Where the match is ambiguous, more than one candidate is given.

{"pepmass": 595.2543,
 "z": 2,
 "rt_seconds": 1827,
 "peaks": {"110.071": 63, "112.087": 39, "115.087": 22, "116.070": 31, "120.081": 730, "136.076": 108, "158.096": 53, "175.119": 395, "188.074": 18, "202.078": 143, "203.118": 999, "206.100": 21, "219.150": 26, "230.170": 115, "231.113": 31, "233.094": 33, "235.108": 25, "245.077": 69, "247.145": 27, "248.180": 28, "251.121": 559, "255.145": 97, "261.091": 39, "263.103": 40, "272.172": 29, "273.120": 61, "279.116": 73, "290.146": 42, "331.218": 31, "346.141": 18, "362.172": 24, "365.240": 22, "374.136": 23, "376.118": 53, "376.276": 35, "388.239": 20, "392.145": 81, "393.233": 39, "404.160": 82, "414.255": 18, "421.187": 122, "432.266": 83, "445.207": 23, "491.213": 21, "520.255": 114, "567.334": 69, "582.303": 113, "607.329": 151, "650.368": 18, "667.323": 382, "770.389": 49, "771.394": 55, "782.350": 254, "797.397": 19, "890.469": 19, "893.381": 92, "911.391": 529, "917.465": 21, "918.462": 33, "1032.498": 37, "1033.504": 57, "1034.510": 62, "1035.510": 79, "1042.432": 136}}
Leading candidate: FMEDFVMDR, 99%
Modified residues: none
Molecular formula: C52H76N12O16S2
Calculated monoisotopic mass: 1188.4944 Da
Mass error: -0.3 ppm
Cleavages seen: 8 of 8
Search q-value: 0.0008
Observed mass: 1188.494 Da
Residues whose order the peaks leave open: none
Matched peaks: 112.087 immonium R-NH3, 120.081 immonium F, 175.119 y1, 219.150 internal-FV-CO, 233.094 internal-ME-CO, 235.108 internal-DF-CO, 245.077 internal-ED, 247.145 internal-FV, 251.121 a2, 261.091 internal-ME, 263.103 internal-DF, 273.120 y2-NH3, 279.116 b2, 290.146 y2, 346.141 internal-VMD, 362.172 internal-DFV, 374.136 internal-EDF-H2O, 376.118 internal-MED, 392.145 internal-EDF, 404.160 y3-NH3, 421.187 y3, 491.213 internal-EDFV, 520.255 y4, 667.323 y5, 782.350 y6, 893.381 y7-H2O, 911.391 y7, 1042.432 y8

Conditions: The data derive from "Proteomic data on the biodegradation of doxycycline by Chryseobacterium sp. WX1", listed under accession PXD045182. Species of origin: Chryseobacterium sp. P567. Recorded for this sample: strain: WX1; material: cells; time: 24 h; medium: doxycycline degradation medium. Proteolytic enzyme: trypsin. Instrument: Orbitrap Exploris 480 (fragmentation by HCD).